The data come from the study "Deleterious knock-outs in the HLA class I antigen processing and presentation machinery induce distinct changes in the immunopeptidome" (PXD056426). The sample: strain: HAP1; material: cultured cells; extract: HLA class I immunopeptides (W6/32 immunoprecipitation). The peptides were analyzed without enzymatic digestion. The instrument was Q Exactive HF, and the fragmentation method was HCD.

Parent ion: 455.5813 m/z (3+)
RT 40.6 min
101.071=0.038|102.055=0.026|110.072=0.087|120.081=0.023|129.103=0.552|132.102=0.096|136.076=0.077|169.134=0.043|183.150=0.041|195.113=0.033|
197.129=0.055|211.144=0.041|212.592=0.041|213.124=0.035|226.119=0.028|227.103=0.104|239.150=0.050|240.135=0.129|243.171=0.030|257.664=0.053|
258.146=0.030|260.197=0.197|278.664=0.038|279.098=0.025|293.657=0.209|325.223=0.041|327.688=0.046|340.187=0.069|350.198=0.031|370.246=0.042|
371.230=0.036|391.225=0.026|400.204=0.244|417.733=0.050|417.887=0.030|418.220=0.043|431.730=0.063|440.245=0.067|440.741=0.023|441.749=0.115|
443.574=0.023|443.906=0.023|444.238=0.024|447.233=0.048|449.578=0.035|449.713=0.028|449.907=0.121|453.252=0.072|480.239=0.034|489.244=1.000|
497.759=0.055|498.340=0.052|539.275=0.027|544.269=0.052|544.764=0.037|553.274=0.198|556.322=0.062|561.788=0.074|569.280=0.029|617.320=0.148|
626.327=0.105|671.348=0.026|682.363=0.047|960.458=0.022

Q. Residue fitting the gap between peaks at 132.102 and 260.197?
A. The gap is 128.095, which matches lysine (K), residue mass 128.095.

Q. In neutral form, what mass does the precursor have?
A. Evaluating 3 × (m/z − 1.00728) gives 1363.722 Da.

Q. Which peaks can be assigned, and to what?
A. y1 = 132.102 | y2 = 260.197 | b5^2+ = 293.657 | b6^2+ = 350.198 | b7^2+ = 431.730 | b8^2+ = 489.244 | b9^2+ = 553.274 | b10^2+ = 617.320 | y2-NH3 = 243.171 | y3-H2O = 370.246 | y3-NH3 = 371.230 | b5-NH3 = 569.280 | b6-NH3 = 682.363 | b8-NH3 = 960.458 | b8-H2O^2+ = 480.239 | b9-H2O^2+ = 544.269 | b9-NH3^2+ = 544.764 | parent-H2O^3+ = 449.578 | parent-NH3^3+ = 449.907 | YD internal = 279.098 | imm Q = 101.071 | imm Y = 136.076

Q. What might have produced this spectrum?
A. GTRRDIYDQKL
P(correct): 0.99
Next best: none

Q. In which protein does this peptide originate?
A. Calponin-3 (CNN3, Q15417), residues 223 to 233.

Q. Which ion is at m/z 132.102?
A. The peak at m/z 132.102 is assigned to y1, which represents the last residue (L), charge 1+.

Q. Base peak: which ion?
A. The peak at m/z 489.244 comes from b8^2+, that is, the first 8 residues (GTRRDIYD), charge 2+.

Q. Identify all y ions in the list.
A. y1 and y2.